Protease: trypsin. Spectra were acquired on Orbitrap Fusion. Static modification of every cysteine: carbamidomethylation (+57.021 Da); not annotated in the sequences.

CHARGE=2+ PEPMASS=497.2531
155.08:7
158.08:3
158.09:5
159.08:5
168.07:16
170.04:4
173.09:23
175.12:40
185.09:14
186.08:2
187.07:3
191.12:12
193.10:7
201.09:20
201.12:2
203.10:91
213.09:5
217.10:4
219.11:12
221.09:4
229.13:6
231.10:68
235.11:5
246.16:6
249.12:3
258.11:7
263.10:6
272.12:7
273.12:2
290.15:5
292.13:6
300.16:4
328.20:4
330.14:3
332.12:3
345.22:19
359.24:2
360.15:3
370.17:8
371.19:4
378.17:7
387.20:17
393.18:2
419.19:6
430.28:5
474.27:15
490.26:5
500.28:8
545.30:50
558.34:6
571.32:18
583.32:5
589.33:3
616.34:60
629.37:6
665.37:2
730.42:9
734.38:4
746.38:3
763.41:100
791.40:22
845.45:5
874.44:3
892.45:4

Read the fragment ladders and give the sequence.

The precursor m/z of 497.2531 at charge 2+ translates to a neutral mass of 992.492 Da.

Reading the y ions from the C-terminus, with water plus a proton (19.018) as the start:
y1 175.12: +156.10 = R
y2 246.16: +71.04 = A
y3 345.22: +99.06 = V
y4 474.27: +129.05 = E
y5 545.30: +71.03 = A
y6 616.34: +71.04 = A
y7 763.41: +147.07 = F
y8 892.45: +129.04 = E
Final y -> MH+: 101.05 = T

b-ion series, N-terminus onward, starting at 1.007 (a proton):
b2 231.10: +230.09 = possibly E + T, or M + V
b3 378.17: +147.07 = F

The matched sequence, TEFAAEVAR, has a theoretical mass of 992.493 Da.

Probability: 99%
Peak assignments:
- 158.09: y1-NH3
- 173.09: AE-CO internal
- 175.12: y1
- 191.12: FA-CO internal
- 201.09: AE internal
- 203.10: a2
- 213.09: b2-H2O
- 219.11: FA internal
- 229.13: y2-NH3
- 231.10: b2
- 246.16: y2
- 272.12: AAE internal
- 290.15: FAA internal
- 300.16: AEV internal
- 328.20: y3-NH3
- 345.22: y3
- 360.15: b3-H2O
- 371.19: AAEV internal
- 378.17: b3
- 419.19: EFAA internal
- 474.27: y4
- 545.30: y5
- 616.34: y6
- 746.38: y7-NH3
- 763.41: y7
- 874.44: y8-H2O
- 892.45: y8